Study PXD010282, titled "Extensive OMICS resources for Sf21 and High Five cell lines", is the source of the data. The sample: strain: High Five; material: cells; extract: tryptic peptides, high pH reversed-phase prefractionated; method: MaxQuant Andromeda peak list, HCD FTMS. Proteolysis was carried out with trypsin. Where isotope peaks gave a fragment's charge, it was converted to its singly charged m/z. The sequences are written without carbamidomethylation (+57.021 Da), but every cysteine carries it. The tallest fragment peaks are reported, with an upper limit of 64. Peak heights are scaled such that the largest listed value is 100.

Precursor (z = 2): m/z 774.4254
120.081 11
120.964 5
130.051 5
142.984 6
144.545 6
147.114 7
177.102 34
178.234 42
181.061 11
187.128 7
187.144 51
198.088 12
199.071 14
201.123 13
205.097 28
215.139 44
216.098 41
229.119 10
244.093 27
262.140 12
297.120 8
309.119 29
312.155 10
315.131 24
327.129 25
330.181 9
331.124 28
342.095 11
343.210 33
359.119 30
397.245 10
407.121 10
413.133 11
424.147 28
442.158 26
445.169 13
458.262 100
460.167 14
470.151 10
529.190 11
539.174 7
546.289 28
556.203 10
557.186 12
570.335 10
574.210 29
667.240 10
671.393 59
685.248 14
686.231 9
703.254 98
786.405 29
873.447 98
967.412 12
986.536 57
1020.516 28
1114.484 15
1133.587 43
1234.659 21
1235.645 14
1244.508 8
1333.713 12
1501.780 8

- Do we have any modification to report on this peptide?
  Affirmative: deamidation on N8.

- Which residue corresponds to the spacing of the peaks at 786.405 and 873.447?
  The distance between the peaks is 87.042, which fits the residue mass of serine (S), 87.032.

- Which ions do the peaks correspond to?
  {"343.21": "y_3 +PAR", "570.34": "y_6 +GAV", "671.39": "y_7 +T", "786.41": "y_8 +N[Deamidated]", "873.45": "y_9 +S", "986.54": "y_10 +L", "1133.59": "y_11 +F", "1234.66": "y_12 +T", "1333.71": "y_13 +V", "215.14": "b_2 +TI", "397.25": "b_4-H2O", "187.14": "a_2", "120.08": "immonium F"}

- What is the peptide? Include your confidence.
  TIVTFLSN[Deamidated]TGAVPAR [0.99]

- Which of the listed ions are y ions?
  y3, y6, y7, y8, y9, y10, y11, y12 and y13.

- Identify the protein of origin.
  Uncharacterized protein LOC113502771 (LOC113502771, A0A7E5WHU1, Trichoplusia ni), residues 727 to 741.

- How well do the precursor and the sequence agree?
  Error +0.5 ppm vs. calculated m/z 774.4250.

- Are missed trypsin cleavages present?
  It has none.